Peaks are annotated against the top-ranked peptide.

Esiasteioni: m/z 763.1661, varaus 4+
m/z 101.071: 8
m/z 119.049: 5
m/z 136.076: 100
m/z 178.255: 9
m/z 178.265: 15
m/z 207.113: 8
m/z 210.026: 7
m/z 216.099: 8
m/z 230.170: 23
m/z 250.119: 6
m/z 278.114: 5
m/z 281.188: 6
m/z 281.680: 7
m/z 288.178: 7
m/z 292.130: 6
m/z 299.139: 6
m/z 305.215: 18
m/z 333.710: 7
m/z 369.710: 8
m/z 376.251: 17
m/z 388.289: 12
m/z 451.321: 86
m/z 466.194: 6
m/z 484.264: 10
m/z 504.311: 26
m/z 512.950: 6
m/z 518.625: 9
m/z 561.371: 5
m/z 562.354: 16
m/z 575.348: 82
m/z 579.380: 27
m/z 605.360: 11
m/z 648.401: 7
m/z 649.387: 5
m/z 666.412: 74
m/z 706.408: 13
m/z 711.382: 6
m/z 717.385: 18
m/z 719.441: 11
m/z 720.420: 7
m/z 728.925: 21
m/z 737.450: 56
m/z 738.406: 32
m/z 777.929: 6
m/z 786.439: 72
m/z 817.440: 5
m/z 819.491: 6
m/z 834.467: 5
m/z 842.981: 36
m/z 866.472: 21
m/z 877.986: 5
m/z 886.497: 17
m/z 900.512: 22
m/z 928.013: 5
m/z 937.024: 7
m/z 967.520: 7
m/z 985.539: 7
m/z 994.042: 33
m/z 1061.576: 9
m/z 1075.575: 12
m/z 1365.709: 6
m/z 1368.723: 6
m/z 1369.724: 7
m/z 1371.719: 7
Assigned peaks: 451.321 -> y1+ +K[+304.2071], 579.380 -> y2+ +Q, 666.412 -> y3+ +S, 333.710 -> y3++, 737.450 -> y4+ +A, 900.512 -> y5+ +Y, 1365.709 -> y9+, 376.251 -> b1+ +[+304.2071]-A, 504.311 -> b2+ +Q, 575.348 -> b3+ +A, 738.406 -> b4+ +Y, 866.472 -> b5+ +Q, 967.520 -> b6+ +T, 728.925 -> b8++ +GK[+304.2071], 786.439 -> b9++ +D, 842.981 -> b10++ +I, 886.497 -> b11++ +S, 937.024 -> b12++ +T, 994.042 -> b13++ +N, 1075.575 -> b14++ +Y, 561.371 -> y2-H2O+, 562.354 -> y2-NH3+, 281.680 -> y2-NH3++, 648.401 -> y3-H2O+, 649.387 -> y3-NH3+, 719.441 -> y4-H2O+, 720.420 -> y4-NH3+, 777.929 -> b9-NH3++, 834.467 -> b10-NH3++, 877.986 -> b11-NH3++, 928.013 -> b12-H2O++, 216.099 -> internal TN, 250.119 -> internal NY-CO, 278.114 -> internal NY, 292.130 -> internal YQ, 466.194 -> internal STNY, 605.360 -> internal GK[+304.2071]D, 706.408 -> internal TGK[+304.2071]D, 101.071 -> Q immonium, 136.076 -> Y immonium, 305.215 -> whole tag
Likeliest peptide: [+304.2071]-AQAYQTGK[+304.2071]DISTNYYASQK[+304.2071] (99%)
PTMs: a TMTpro tag on the N-terminus, a TMTpro tag on K8 and a TMTpro tag on K19
Elemental formula: C117[13C]21H216N28[15N]6O42
Calculated mass: 3048.6338 Da
Intensity explained: 82%
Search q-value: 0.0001
Protein match: Endoplasmin (Hsp90b1, P08113)
Stretches of unproven order: G7-K8

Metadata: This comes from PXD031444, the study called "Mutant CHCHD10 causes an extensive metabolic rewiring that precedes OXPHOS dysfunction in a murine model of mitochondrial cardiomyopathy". Sample: Mus musculus. Sample details: material: heart. Digestion was done with trypsin. Instrument: Orbitrap Fusion Lumos (fragmentation by HCD).